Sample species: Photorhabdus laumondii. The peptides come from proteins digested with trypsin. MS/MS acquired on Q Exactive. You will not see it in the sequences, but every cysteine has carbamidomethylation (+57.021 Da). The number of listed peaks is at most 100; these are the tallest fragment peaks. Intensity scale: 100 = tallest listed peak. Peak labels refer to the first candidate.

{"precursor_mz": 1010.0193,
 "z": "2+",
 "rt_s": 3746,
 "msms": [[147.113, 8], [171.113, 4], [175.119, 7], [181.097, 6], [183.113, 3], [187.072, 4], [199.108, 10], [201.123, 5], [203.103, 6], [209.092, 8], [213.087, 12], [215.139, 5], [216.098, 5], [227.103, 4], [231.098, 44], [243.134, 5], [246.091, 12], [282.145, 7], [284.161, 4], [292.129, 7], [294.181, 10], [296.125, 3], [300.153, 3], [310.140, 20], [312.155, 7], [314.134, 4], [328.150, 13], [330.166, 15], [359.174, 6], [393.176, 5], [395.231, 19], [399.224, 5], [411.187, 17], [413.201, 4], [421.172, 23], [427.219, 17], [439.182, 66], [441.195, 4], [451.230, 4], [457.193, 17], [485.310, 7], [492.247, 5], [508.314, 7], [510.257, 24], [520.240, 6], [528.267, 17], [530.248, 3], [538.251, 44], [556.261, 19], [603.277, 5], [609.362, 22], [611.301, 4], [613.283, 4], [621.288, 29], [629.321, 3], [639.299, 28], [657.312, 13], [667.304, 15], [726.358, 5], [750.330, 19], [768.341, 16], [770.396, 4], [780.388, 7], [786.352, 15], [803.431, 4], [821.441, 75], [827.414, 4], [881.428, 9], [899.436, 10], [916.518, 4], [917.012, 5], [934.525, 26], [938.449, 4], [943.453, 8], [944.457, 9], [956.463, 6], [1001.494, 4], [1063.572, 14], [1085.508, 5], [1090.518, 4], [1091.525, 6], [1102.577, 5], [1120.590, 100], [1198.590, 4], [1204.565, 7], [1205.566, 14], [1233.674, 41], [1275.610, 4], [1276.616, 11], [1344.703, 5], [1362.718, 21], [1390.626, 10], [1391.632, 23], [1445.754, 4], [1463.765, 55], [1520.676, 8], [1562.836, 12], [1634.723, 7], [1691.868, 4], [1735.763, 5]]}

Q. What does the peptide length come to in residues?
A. 18 residues in total.

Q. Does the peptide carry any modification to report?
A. No modification to report.

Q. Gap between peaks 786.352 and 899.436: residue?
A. Peak-to-peak difference 113.084; matches leucine or isoleucine (L/I), residue mass 113.084.

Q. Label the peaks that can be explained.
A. 147.113 y1, 171.113 IG internal, 183.113 VT-H2O internal, 187.072 GE internal, 199.108 a2, 201.123 VT internal, 203.103 TE-CO internal, 209.092 b2-H2O, 213.087 PD internal, 215.139 TL internal, 227.103 b2, 231.098 TE internal, 243.134 EI internal, 294.181 y2, 296.125 PDT-H2O internal, 300.153 a3, 310.140 b3-H2O, 312.155 TEV-H2O internal, 314.134 PDT internal, 328.150 b3, 330.166 TEV internal, 395.231 y3, 427.219 PTEV internal, 439.182 b4-H2O, 457.193 b4, 508.314 y4, 528.267 a5, 538.251 b5-H2O, 556.261 b5, 609.362 y5, 629.321 a6, 639.299 b6-H2O, 657.312 b6, 768.341 b7-H2O, 786.352 b7, 803.431 y7-H2O, 821.441 y7, 881.428 b8-H2O, 899.436 b8, 916.518 y8-H2O, 934.525 y8, 938.449 b9-H2O, 956.463 b9, 1001.494 parent-NH3²⁺, 1063.572 y9, 1085.508 b10, 1102.577 y10-H2O, 1120.590 y10, 1198.590 b11, 1233.674 y11, 1344.703 y12-H2O, 1362.718 y12, 1445.754 y13-H2O, 1463.765 y13, 1562.836 y14, 1691.868 y15

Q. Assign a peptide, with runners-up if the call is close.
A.
1) EPTEVTEIGELPDTLTFK [90%]

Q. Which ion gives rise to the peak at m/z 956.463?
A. The ion b9 accounts for m/z 956.463: the first 9 residues (EPTEVTEIG), charge 1+.